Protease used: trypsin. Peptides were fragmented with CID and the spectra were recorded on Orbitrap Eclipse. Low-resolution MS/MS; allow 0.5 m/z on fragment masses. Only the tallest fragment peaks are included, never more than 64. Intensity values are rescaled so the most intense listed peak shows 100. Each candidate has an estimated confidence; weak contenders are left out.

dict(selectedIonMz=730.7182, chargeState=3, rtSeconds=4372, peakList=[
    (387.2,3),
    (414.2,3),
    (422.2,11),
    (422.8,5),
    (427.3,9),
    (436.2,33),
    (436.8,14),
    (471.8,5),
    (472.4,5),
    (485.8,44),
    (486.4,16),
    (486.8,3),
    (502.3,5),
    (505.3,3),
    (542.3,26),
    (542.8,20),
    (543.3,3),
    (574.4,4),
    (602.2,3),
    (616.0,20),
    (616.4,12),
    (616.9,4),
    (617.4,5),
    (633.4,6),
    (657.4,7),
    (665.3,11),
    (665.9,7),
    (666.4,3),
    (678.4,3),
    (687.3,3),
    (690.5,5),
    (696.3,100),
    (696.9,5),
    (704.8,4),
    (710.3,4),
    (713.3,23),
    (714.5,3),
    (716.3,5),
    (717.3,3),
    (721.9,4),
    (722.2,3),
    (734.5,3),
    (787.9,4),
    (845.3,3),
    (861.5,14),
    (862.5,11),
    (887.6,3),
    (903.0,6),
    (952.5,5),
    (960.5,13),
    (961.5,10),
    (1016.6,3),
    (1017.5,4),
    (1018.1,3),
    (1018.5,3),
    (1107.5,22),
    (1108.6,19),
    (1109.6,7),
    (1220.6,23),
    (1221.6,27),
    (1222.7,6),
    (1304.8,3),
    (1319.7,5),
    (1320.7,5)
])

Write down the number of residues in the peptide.
The peptide is 16 residues long.

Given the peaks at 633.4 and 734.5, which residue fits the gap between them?
For a gap of 101.1, the match is threonine (T), with residue mass 101.0.

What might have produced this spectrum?
(tmtpro)-AEQTHVLFVEDDDVIR
Confidence in the match: 0.99
Alternative assignments: none in contention

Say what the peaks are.
y3 (387.2), b5++ (436.2), b6++ (485.8), y4 (502.3), b2 (505.3), b7++ (542.3), b8++ (616.0), b3 (633.4), b9++ (665.3), b4-H2O (716.3), b4 (734.5), y7 (861.5), y8 (960.5), y8 iso1 (961.5), y9 (1107.5), y9 iso1 (1108.6), y10 (1220.6), y11 (1319.7), y11 iso1 (1320.7)

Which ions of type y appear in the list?
y3, y4, y7, y8, y9, y10 and y11.

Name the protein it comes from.
Transcriptional regulatory protein CseB (KY5_4501c, A0A291QCT8), residues 2 to 17.

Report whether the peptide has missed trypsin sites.
None were missed.

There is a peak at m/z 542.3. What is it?
The signal at m/z 542.3 corresponds to b7++, namely the first 7 residues (AEQTHVL), charge 2+.